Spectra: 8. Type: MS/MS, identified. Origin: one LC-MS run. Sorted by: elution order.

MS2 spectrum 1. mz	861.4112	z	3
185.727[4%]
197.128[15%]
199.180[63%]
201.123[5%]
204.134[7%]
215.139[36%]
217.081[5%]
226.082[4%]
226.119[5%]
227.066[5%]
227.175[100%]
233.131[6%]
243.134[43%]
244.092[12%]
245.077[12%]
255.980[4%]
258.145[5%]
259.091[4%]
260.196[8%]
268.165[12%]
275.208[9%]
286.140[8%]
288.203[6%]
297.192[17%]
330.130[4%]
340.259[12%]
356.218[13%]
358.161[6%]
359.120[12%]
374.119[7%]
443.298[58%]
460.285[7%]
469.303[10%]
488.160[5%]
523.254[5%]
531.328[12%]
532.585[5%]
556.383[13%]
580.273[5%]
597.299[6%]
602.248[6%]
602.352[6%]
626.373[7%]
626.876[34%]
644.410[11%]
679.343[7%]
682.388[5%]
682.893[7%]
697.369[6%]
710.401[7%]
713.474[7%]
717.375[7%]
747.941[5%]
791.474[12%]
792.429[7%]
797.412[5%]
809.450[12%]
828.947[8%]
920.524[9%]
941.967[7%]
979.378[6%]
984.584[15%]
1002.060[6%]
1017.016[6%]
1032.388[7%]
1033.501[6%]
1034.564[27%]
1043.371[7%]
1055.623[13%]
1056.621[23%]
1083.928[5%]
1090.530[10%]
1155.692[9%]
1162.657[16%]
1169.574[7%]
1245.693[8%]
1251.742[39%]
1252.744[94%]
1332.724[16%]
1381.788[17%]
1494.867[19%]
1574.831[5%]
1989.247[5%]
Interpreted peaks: {"460.285": "y4", "531.328": "y5", "644.410": "y6", "791.474": "y7", "920.524": "y8", "1034.564": "y9", "1162.657": "y10", "941.967": "y16++", "243.134": "b2", "358.161": "b3", "1245.693": "y11-CH4SO", "1332.724": "y12-CH4SO", "215.139": "a2"}
Sequence: LEDQDVDEEISM(ox)KNEFLATIAR 0.90
Elemental formula: C109H176N28O42S | Calculated monoisotopic mass: 2581.2218 Da | Precursor mass error: -3.9 ppm | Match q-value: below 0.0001 | Species: Chlorobaculum tepidum | Residues the ladder does not order: L1-E2, Q4-V6, D7-M12, T19-R22

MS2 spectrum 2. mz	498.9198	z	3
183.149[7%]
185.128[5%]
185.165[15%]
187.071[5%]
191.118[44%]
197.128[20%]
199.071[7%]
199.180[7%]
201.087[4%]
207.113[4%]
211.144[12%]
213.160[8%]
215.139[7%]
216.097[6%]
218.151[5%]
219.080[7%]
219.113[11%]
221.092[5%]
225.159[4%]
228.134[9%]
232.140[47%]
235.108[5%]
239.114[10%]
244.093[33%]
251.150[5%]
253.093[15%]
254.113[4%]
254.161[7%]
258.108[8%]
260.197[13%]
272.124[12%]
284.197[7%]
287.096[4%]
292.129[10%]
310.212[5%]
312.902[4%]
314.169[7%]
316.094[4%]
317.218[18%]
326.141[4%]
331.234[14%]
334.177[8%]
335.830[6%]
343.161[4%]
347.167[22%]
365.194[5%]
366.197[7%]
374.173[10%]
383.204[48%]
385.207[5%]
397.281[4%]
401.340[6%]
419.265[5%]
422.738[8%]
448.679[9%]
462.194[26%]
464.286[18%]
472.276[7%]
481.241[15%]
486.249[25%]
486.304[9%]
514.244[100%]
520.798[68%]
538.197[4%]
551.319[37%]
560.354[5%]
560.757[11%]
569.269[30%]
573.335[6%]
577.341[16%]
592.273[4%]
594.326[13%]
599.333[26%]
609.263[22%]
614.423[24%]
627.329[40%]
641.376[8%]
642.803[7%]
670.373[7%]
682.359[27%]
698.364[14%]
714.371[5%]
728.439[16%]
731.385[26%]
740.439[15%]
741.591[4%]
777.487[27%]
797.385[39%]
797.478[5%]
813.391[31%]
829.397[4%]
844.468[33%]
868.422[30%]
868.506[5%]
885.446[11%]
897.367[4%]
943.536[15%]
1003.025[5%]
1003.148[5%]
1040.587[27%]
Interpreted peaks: {"260.197": "y2", "317.218": "y3", "464.286": "y4", "551.319": "y5", "682.359": "y6", "797.385": "y7", "868.422": "y8", "254.161": "b2", "383.204": "b3", "514.244": "b4", "627.329": "b5", "314.169": "b5++", "698.364": "b6", "813.391": "b7", "365.194": "b3-H2O", "486.249": "a4", "599.333": "a5", "670.373": "a6", "292.129": "internal-SFG", "374.173": "internal-EMI"}
Sequence: RPEMIADMSFGLK 0.99
Elemental formula: C65H107N17O19S2 | Calculated monoisotopic mass: 1493.7371 Da | Precursor mass error: +0.3 ppm | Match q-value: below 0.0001 | Species: Chlorobaculum tepidum | Residues the ladder does not order: R1-P2, L12-K13
Probably co-isolated: DGAVLPVLHLNGYK [z=3] - b3 244.093, b4 343.161, y4 481.241, y5 594.326, y6 731.385, y7 844.468, y8 943.536, y9 1040.587

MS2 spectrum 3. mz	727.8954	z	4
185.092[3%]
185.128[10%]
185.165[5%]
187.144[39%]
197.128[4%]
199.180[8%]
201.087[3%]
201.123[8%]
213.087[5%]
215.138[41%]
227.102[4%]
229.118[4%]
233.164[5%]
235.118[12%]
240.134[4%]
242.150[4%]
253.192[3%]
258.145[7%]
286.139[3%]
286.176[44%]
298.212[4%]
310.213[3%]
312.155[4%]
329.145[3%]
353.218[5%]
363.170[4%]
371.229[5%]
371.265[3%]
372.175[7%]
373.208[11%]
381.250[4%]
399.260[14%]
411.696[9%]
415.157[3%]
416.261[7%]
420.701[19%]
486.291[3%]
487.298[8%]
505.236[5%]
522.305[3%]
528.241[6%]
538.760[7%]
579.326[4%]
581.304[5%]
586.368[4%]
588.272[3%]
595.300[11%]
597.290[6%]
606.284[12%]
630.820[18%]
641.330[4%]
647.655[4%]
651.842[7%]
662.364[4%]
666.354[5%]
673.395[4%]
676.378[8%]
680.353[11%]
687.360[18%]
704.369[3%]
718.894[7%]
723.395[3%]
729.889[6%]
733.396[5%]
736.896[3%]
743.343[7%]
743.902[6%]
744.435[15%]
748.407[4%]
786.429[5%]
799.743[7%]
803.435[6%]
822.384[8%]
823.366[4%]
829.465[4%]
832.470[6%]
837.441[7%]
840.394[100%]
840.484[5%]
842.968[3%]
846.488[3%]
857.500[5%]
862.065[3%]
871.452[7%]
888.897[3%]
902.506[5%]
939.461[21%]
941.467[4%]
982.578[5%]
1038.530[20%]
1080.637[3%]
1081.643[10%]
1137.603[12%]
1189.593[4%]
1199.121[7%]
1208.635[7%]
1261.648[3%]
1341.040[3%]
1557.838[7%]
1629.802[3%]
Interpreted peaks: {"505.236": "y5", "606.284": "y6", "743.343": "y7", "372.175": "y7++", "840.394": "y8", "420.701": "y8++", "939.461": "y9", "1038.530": "y10", "1137.603": "y11", "1208.635": "y12", "871.452": "y17++", "581.304": "y17+++", "723.395": "y22+++", "1199.121": "y25++", "799.743": "y25+++", "837.441": "y26+++", "215.138": "b2", "286.176": "b3", "399.260": "b4", "588.272": "y6-H2O", "363.170": "y7-H2O++", "822.384": "y8-H2O", "823.366": "y8-NH3", "411.696": "y8-H2O++", "197.128": "b2-H2O", "381.250": "b4-H2O", "187.144": "a2", "371.265": "a4", "185.128": "internal-LA", "201.123": "internal-DL-CO", "229.118": "internal-DL", "235.118": "internal-PH", "242.150": "internal-GAI", "298.212": "internal-LAL"}
Sequence: TLALLGGDGGAIKPHADLAVVVPHTGSADR 0.90
Elemental formula: C127H210N38O40 | Calculated monoisotopic mass: 2907.5567 Da | Precursor mass error: -1.4 ppm | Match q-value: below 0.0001 | Species: Chlorobaculum tepidum | Residues the ladder does not order: T1-L2, G6-D8, G9-K13, P14-L18, G26-R30

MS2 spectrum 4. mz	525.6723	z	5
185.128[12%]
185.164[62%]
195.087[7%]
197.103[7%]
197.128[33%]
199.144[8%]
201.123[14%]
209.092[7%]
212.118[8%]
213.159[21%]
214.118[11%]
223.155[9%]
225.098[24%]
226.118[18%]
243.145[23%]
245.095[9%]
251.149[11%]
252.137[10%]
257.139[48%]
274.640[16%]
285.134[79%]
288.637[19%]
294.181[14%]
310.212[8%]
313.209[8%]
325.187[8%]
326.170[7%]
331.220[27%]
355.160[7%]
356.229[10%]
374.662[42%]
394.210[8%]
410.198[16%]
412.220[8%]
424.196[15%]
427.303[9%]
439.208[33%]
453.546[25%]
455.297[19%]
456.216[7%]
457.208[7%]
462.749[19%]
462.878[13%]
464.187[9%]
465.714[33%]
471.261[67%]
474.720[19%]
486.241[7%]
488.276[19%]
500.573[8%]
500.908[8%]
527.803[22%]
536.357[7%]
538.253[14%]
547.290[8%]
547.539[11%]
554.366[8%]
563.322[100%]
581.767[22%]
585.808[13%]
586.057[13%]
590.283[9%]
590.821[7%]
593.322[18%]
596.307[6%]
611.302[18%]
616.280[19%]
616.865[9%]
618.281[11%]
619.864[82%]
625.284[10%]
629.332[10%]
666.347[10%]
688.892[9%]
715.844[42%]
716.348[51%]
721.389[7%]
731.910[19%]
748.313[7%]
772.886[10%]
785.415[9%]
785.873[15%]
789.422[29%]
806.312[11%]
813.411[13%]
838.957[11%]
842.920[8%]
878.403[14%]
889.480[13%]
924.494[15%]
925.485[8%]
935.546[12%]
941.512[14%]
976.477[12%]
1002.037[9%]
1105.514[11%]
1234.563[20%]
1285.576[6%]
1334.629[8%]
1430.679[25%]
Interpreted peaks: {"331.220": "y2", "252.137": "y4++", "941.512": "y8", "471.261": "y8++", "527.803": "y9++", "563.322": "y10++", "619.864": "y11++", "731.910": "y13++", "488.276": "y13+++", "789.422": "y14++", "838.957": "y15++", "889.480": "y16++", "593.322": "y16+++", "285.134": "b2", "439.208": "b4", "288.637": "b5++", "748.313": "b7", "374.662": "b7++", "424.196": "b8++", "474.720": "b9++", "581.767": "b11++", "625.284": "b12++", "462.878": "b13+++", "500.573": "b14+++", "785.873": "b15++", "313.209": "y2-H2O", "486.241": "y4-NH3", "924.494": "y8-NH3", "462.749": "y8-NH3++", "465.714": "b9-H2O++", "616.280": "b12-H2O++", "257.139": "a2", "185.128": "internal-LA", "195.087": "internal-GH", "197.103": "internal-SH-CO", "197.128": "internal-PV", "201.123": "internal-VT", "223.155": "internal-HL-CO", "225.098": "internal-SH", "251.149": "internal-HL", "310.212": "internal-LPV", "464.187": "internal-PGHGD", "611.302": "internal-PVLEGD", "500.908": "b14+++ iso1"}
Sequence: HFPGHGDVTVDSHLALPVLEGDRR 0.99
Elemental formula: C115H178N36O35 | Calculated monoisotopic mass: 2623.3255 Da | Precursor mass error: -0.2 ppm | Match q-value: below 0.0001 | Species: Chlorobaculum tepidum | Residues the ladder does not order: H1-F2, P3-G4, G6-D7, P17-E20, G21-D22
Probably co-isolated: IVVNKLPVEEYFKDEFK [z=4] - b2 213.159, y2 294.181, y4 538.253, b5 554.366, y5 666.347, y6 813.411, y7 976.477, y8 1105.514, y9 1234.563, y11 1430.679

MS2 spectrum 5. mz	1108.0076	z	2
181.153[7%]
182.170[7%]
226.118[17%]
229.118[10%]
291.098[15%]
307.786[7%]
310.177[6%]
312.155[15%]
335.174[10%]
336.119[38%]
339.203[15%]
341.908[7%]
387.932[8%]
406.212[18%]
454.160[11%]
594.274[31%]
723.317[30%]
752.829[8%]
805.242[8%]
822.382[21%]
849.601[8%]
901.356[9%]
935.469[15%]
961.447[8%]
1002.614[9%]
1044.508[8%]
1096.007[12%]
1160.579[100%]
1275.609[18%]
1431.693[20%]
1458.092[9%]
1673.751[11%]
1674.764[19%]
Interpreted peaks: {"335.174": "y3", "406.212": "y4", "594.274": "y6", "723.317": "y7", "822.382": "y8", "935.469": "y9", "1160.579": "y11", "1275.609": "y12", "1431.693": "y14", "336.119": "b3", "226.118": "internal-PQ", "229.118": "internal-ID", "312.155": "internal-VDP", "339.203": "internal-PQL"}
Sequence: DGYIDGYGVDPQLVEGMAGMK 0.99
Elemental formula: C96H147N23O33S2 | Calculated monoisotopic mass: 2213.9973 Da | Precursor mass error: +1.5 ppm | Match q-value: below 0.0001 | Species: Chlorobaculum tepidum | Residues the ladder does not order: D1-Y3, I4-Y7, G8-V9, P11-Q12, G16-M17, G19-K21

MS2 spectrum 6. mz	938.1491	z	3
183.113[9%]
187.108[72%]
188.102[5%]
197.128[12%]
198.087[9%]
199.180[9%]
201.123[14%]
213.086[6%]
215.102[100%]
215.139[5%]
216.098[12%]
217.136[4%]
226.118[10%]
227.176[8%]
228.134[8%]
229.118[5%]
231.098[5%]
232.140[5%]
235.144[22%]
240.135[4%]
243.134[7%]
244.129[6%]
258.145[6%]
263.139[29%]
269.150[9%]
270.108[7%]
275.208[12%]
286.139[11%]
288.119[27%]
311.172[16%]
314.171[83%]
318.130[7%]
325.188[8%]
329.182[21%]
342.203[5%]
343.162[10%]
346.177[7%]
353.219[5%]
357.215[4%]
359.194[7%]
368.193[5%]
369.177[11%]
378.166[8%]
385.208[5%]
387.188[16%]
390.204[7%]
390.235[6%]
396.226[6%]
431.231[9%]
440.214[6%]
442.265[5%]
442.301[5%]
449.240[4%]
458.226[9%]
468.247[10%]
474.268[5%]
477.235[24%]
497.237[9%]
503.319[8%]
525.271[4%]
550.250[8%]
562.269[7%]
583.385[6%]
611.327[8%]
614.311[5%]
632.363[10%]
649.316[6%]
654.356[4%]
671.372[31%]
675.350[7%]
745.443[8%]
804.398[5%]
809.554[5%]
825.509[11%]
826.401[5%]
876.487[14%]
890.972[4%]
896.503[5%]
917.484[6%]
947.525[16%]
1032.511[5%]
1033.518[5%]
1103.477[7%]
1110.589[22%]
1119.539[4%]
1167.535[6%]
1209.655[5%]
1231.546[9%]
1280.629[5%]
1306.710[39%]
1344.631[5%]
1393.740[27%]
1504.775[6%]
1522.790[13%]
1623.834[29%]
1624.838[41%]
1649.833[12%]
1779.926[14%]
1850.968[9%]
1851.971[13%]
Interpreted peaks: {"275.208": "y2", "390.235": "y3", "503.319": "y4", "632.363": "y5", "745.443": "y6", "876.487": "y7", "947.525": "y8", "474.268": "y8++", "1110.589": "y9", "1209.655": "y10", "1306.710": "y11", "1393.740": "y12", "1522.790": "y13", "1623.834": "y14", "1779.926": "y16", "1850.968": "y17", "215.102": "b2", "314.171": "b3", "477.235": "b4", "1033.518": "b10", "1504.775": "y13-H2O", "187.108": "a2", "449.240": "a4", "183.113": "internal-VT-H2O", "197.128": "internal-PV", "201.123": "internal-VT", "213.086": "internal-TE-H2O", "215.139": "internal-LE-CO", "228.134": "internal-VAG", "229.118": "internal-LD", "231.098": "internal-TE", "235.144": "internal-VY-CO", "240.135": "internal-GVT-H2O", "243.134": "internal-LE", "244.129": "internal-DK", "258.145": "internal-GVT", "263.139": "internal-VY", "270.108": "internal-TAD-H2O", "286.139": "internal-ADV", "288.119": "internal-TAD", "318.130": "internal-TES", "343.162": "internal-DVAG", "357.215": "internal-LDK", "387.188": "internal-VTAD", "431.231": "internal-PVYA", "562.269": "internal-PVYAM", "675.350": "internal-PVYAML", "1624.838": "y14 iso1", "1851.971": "y17 iso1"}
Sequence: DVVYVTADVAGVTESPVYAMLELDKK 0.99
Elemental formula: C126H202N28O42S | Calculated monoisotopic mass: 2811.4252 Da | Precursor mass error: +0.1 ppm | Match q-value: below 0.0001 | Species: Chlorobaculum tepidum | Residues the ladder does not order: D1-V2, V5-V9, G11-V12
Probably co-isolated: NTIIIMTSNIGAQLIQSEM(ox)EHLEGR [z=3] - b2 216.098, y2 232.140, b3 329.182, b4 442.265, y5 611.327, y9 1103.477, y10 1231.546, y11 1344.631

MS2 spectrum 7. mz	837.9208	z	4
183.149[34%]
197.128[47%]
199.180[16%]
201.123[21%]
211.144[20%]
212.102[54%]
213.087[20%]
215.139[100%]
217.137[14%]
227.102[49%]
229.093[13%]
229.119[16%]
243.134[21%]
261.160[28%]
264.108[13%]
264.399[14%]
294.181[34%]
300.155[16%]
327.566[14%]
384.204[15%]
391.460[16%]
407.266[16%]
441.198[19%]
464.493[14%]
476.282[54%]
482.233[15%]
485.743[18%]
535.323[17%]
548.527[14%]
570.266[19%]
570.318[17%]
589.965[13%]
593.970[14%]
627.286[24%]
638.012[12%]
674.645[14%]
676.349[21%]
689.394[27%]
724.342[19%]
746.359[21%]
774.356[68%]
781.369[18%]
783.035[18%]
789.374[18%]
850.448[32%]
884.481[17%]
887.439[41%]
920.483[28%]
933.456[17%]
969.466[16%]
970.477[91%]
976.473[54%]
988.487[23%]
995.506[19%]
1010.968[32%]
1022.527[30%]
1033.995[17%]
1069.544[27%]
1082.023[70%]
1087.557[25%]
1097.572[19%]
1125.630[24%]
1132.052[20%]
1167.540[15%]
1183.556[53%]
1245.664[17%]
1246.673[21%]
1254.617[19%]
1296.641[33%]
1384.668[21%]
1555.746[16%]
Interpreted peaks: {"294.181": "y2", "407.266": "y3", "535.323": "y5", "850.448": "y7", "1022.527": "y9", "1254.617": "y11", "976.473": "y17++", "1082.023": "y19++", "384.204": "b3", "570.266": "b5", "627.286": "b6", "774.356": "b7", "887.439": "b8", "988.487": "b9", "1087.557": "b10", "970.477": "b9-H2O", "485.743": "b9-H2O++", "1069.544": "b10-H2O", "746.359": "a7", "441.198": "internal-PDLD"}
Sequence: FVHDAGFLTVVPNPDLDKETMTAWEAGIFK 0.99
Elemental formula: C155H230N36O45S | Calculated monoisotopic mass: 3347.6537 Da | Precursor mass error: +0.1 ppm | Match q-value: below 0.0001 | Species: Chlorobaculum tepidum | Residues the ladder does not order: F1-H3, D4-A5, P12-N13, P14-E19, T20-M21, T22-A23, W24-E25, A26-G27, F29-K30

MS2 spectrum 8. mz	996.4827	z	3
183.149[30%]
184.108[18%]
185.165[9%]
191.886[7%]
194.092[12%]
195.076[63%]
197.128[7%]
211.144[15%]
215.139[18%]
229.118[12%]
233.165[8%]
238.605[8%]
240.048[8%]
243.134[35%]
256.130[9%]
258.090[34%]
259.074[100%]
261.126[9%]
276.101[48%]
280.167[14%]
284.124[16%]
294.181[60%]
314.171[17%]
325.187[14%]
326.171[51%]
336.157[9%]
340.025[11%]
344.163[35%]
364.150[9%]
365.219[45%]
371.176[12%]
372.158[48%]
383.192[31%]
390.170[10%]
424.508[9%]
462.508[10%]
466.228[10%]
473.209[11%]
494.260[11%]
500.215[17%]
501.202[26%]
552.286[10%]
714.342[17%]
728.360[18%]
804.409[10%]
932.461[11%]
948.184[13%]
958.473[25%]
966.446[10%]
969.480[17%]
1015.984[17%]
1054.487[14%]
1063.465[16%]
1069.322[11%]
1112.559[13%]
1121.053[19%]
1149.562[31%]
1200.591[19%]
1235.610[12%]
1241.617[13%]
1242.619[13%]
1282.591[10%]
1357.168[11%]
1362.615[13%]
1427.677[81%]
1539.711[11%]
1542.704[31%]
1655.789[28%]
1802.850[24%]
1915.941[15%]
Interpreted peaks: {"294.181": "y2", "365.219": "y3", "494.260": "y4", "728.360": "y6", "1241.617": "y10", "1427.677": "y12", "714.342": "y12++", "1542.704": "y13", "1655.789": "y14", "1802.850": "y15", "1915.941": "y16", "958.473": "y16++", "1015.984": "y17++", "1121.053": "y19++", "1149.562": "y20++", "1235.610": "y22++", "276.101": "b2", "258.090": "b2-H2O", "259.074": "b2-NH3", "325.187": "b3-CH4SO", "371.176": "b3-H2O", "372.158": "b3-NH3", "500.215": "b4-H2O", "501.202": "b4-NH3", "1054.487": "b10-H2O", "183.149": "internal-PI-CO", "211.144": "internal-PI", "215.139": "internal-LE-CO", "229.118": "internal-ID", "243.134": "internal-LE", "256.130": "internal-TGP", "261.126": "internal-M(ox)L", "314.171": "internal-LEA", "326.171": "internal-PID", "364.150": "internal-AYE", "383.192": "internal-GPID", "390.170": "internal-M(ox)LE", "1242.619": "y10 iso1"}
Sequence: QM(ox)LEATGPIDLFLDGEERLDAYEAFK 0.99
Elemental formula: C133H203N31O45S | Calculated monoisotopic mass: 2986.4270 Da | Precursor mass error: -0.2 ppm | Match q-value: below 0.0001 | Species: Chlorobaculum tepidum | Residues the ladder does not order: Q1-M2, L3-E4, A5-T6, P8-I9, G15-E16, E17-D20, A21-Y22, F25-K26

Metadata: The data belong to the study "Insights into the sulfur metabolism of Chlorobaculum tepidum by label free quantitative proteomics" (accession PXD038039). The sample was taken from Chlorobaculum tepidum TLS. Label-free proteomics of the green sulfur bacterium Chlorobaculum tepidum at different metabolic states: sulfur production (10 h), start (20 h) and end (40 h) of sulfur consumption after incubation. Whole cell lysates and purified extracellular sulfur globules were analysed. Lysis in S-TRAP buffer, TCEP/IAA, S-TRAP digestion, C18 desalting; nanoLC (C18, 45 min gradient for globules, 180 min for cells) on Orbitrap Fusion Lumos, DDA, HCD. Conditions of this sample: material: whole cell lysate; time: 20 hours post incubation. Enzymatic digestion was performed using trypsin. Peptide fragmentation: HCD.